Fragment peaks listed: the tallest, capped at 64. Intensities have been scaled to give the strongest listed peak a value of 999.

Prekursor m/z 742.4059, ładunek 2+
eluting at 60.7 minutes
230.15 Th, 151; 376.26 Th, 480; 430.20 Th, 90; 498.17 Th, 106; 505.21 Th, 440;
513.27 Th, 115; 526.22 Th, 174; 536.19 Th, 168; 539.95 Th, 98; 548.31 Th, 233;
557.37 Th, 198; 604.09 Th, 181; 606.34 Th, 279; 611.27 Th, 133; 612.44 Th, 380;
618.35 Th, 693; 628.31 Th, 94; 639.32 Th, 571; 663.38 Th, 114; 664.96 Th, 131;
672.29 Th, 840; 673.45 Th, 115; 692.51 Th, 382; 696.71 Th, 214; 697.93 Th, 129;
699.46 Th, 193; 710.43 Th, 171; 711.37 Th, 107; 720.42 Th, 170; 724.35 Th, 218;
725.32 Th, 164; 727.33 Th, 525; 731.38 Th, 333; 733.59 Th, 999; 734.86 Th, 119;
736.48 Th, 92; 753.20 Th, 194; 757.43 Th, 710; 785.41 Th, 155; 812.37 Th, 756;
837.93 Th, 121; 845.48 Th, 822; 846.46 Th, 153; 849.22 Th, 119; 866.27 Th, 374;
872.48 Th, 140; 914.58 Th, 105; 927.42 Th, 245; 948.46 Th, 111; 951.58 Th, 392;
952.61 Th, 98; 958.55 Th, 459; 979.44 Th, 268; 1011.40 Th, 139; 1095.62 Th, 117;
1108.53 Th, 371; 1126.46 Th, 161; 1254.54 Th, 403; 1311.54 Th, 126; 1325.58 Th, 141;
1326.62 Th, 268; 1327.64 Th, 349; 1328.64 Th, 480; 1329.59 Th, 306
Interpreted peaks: 376.26 (y1 +K(tmt)), 505.21 (y2 +E), 618.35 (y3 +L), 731.38 (y4 +L), 845.48 (y5 +N), 958.55 (y6 +L), 1095.62 (y7 +H), 548.31 (y7^2+), 526.22 (b4), 639.32 (b5 +L), 753.20 (b6 +N), 866.27 (b7 +L), 979.44 (b8 +L), 1108.53 (b9 +E), 498.17 (a4), 611.27 (a5), 733.59 (p-H2O^2+), 846.46 (y5 isotope)
Call: VC(cam)EHLNLLEK(tmt)
Confidence: highly likely
Modified residues: carbamidomethylation on C2 and a TMT 6/10/11-plex tag on K10
Error: -6.4 ppm
Intensity explained: 39%
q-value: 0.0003
Observed mass: 1482.797 Da

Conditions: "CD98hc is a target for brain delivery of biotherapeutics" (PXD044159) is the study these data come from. The biological material was derived from Homo sapiens. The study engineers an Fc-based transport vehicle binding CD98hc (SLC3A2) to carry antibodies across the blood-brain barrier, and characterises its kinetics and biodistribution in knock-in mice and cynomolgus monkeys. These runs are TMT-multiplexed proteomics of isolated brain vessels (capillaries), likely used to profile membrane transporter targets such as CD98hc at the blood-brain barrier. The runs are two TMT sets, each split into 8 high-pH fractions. The protease here was trypsin. Acquired on Orbitrap Fusion with CID. Fragment masses are of low resolution, good to about 0.5 m/z.